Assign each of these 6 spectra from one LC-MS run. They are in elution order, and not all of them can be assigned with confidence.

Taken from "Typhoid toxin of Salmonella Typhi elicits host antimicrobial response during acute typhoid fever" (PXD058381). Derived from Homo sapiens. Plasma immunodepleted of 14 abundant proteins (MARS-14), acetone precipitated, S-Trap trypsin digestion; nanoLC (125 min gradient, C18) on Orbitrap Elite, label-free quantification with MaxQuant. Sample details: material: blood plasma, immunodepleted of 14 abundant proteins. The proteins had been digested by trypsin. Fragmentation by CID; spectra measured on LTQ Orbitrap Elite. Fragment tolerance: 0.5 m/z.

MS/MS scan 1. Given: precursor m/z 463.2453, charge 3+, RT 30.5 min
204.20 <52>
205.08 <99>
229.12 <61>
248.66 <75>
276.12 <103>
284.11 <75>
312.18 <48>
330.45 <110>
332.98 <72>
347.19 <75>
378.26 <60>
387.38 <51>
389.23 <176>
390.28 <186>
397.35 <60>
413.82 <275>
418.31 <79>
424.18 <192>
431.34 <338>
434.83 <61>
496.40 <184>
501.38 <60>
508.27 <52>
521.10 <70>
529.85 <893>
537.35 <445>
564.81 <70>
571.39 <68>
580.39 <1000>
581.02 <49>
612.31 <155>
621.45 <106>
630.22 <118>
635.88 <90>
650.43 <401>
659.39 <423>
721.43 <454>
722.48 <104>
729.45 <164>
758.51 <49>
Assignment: [+27.9949]-AETGDKVYVHLK
Estimated probability: 85%
Close rivals: anything else - 15%
Chemical formula: C62H98N16O20
Species: Homo sapiens
Fragment annotation: 229.12 [b2], 312.18 [b3-H2O], 397.35 [y3], 496.40 [y4], 501.38 [y8^2], 529.85 [y9^2], 564.81 [b10^2], 580.39 [y10^2], 612.31 [b6-H2O or b11-H2O^2], 621.45 [b11^2], 630.22 [b6], 635.88 [y11-H2O^2], 659.39 [y5], 729.45 [b7], 758.51 [y6]

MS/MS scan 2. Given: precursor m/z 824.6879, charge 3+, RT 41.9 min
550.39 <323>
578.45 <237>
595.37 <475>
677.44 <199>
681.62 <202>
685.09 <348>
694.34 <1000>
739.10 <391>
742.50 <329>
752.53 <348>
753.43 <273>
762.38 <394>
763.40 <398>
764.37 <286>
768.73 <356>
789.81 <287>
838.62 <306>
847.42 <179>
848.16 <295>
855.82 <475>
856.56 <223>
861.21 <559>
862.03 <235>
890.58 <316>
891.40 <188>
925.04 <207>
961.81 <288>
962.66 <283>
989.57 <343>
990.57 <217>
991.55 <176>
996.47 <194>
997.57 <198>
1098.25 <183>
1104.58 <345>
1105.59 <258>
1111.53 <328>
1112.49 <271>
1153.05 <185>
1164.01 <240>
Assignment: M[+15.9949]FTT[-18.0106]APDQVDKEDEDFQESNK
Estimated probability: 20%
Close rivals: M[+15.9949]FT[-18.0106]TAPDQVDKEDEDFQESNK - 20%; anything else - 60%
The peaks do not settle the modification site.
Fragment annotation, assuming the first: 550.39 [b5], 681.62 [b12^2], 685.09 [y11^2], 739.10 [b13^2], 742.50 [y12^2], 752.53 [y6], 762.38 [b7], 855.82 [y14^2], 861.21 [b15^2], 890.58 [b8], 891.40 [b8 isotope], 989.57 [b9], 990.57 [b9 isotope], 996.47 [y8], 997.57 [y17^2], 1104.58 [b10], 1105.59 [b10 isotope], 1111.53 [y9], 1112.49 [y9 isotope]

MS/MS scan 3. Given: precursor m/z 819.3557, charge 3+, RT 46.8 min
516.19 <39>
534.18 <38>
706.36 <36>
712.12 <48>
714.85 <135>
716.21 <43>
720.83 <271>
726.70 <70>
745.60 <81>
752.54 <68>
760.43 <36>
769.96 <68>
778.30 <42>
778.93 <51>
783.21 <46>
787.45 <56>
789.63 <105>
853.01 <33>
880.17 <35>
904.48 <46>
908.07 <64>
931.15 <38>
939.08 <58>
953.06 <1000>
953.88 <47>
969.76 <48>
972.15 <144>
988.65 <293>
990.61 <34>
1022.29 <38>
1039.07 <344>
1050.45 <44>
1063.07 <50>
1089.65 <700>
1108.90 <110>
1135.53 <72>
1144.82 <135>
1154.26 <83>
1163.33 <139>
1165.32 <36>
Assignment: MFTTAPDQVDKED[-18.0106]EDFQESNK
Estimated probability: 10%
Close rivals: MFTTAPDQVDKEDED[-18.0106]FQESNK - 10%; MFTTAPDQVD[-18.0106]KEDEDFQESNK - 10%; MFTTAPD[-18.0106]QVDKEDEDFQESNK - 5%; anything else - 65%
The peaks do not settle the modification site.
Fragment annotation, assuming the first: 534.18 [b5-H2O], 720.83 [y19-H2O^3], 752.54 [y6], 853.01 [b15^2], 904.48 [y15^2], 953.06 [y16^2], 988.65 [y17^2], 990.61 [b17^2], 1039.07 [y18^2], 1089.65 [y19^2], 1154.26 [y20-H2O^2], 1163.33 [y20^2]

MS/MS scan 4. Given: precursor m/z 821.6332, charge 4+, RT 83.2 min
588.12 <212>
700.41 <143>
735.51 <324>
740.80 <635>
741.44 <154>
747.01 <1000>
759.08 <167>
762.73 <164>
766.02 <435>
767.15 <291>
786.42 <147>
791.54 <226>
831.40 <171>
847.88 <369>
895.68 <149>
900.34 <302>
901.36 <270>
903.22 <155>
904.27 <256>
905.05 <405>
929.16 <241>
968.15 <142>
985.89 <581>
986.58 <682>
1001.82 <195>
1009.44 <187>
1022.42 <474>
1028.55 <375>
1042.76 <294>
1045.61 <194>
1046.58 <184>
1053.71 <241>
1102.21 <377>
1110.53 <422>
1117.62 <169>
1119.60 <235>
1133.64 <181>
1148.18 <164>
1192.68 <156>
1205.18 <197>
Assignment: SLGPNSC[+57.0215]SANGPGLYLIHGPNLYC[+57.0215]YSDVEK as its M+1 isotope
Estimated probability: 50%
Close rivals: SLGPNSC[+57.0215]SAN[+0.9840]GPGLYLIHGPNLYC[+57.0215]YSDVEK - 25%; SLGPN[+0.9840]SC[+57.0215]SANGPGLYLIHGPNLYC[+57.0215]YSDVEK - 10%; anything else - 15%
Species: Homo sapiens
Fragment annotation, assuming the first: 747.01 [y19^3], 766.02 [y20^3], 791.54 [y13^2], 895.68 [y15-H2O^2], 900.34 [y7], 985.89 [y16^2], 1009.44 [y27^3], 1028.55 [y28^3 or b11-NH3], 1042.76 [y17^2], 1110.53 [b22^2], 1119.60 [y19^2], 1148.18 [y20^2], 1205.18 [y21^2]

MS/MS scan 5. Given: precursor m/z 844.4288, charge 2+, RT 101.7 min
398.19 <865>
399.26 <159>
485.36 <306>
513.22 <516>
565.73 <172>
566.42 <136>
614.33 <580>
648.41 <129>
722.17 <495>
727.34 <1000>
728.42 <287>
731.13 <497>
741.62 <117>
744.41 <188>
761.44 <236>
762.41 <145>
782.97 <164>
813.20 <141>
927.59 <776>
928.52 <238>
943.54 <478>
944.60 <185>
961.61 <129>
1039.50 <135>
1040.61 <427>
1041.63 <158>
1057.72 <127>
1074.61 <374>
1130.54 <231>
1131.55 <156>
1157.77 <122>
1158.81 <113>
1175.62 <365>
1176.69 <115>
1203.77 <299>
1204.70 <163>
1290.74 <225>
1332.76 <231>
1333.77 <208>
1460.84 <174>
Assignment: NIQEYLSILTDPD[-18.0106]GK
Estimated probability: 85%
Close rivals: anything else - 15%
Chemical formula: C75H118N18O26
Species: Homo sapiens
Fragment annotation: 398.19 [y4], 399.26 [y4 isotope], 485.36 [b4], 513.22 [y5], 614.33 [y6], 648.41 [b5], 727.34 [y7], 728.42 [y7 isotope], 731.13 [y13^2], 744.41 [b6-NH3], 761.44 [b6], 762.41 [b6 isotope], 927.59 [y9], 928.52 [y9 isotope], 943.54 [b8-H2O], 961.61 [b8], 1040.61 [y10], 1041.63 [y10 isotope], 1057.72 [b9-NH3], 1074.61 [b9], 1157.77 [b10-H2O], 1158.81 [b10-H2O isotope], 1175.62 [b10], 1176.69 [b10 isotope], 1203.77 [y11], 1204.70 [y11 isotope], 1290.74 [b11], 1332.76 [y12], 1333.77 [y12 isotope], 1460.84 [y13]

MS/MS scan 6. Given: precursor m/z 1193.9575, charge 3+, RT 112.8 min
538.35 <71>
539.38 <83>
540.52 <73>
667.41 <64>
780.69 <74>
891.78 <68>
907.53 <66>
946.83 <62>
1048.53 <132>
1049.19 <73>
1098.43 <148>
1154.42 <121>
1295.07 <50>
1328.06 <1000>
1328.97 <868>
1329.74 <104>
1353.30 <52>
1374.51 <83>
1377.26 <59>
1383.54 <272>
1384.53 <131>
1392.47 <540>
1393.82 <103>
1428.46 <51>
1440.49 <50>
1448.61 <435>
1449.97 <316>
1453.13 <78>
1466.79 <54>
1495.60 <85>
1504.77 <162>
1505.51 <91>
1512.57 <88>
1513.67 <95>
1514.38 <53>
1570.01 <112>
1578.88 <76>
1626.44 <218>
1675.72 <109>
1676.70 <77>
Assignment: QTVNLQLQPYSLVTTLNSDLKYNALDLTNN[+0.9840]GK
Estimated probability: 55%
Close rivals: QTVNLQLQPYSLVTTLN[+0.9840]SDLKYNALDLTNNGK - 10%; QTVNLQLQPYSLVTTLNSDLKYNALDLTN[+0.9840]NGK - 10%; QTVNLQLQPYSLVTTLNSDLKYN[+0.9840]ALDLTNNGK - 10%; anything else - 15%
The peaks do not settle the modification site.
Species: Homo sapiens
Fragment annotation, assuming the first: 538.35 [b5-H2O], 539.38 [b5-NH3], 667.41 [b6-NH3], 891.78 [b16-H2O^2], 907.53 [b8-H2O], 1048.53 [y19^2], 1098.43 [y20^2], 1154.42 [y21^2], 1328.06 [y24^2], 1353.30 [b24^2], 1383.54 [y25-H2O^2 or y25-NH3^2], 1392.47 [y25^2], 1448.61 [y26^2], 1466.79 [b13-H2O], 1512.57 [y27^2], 1626.44 [y29^2], 1675.72 [y30^2]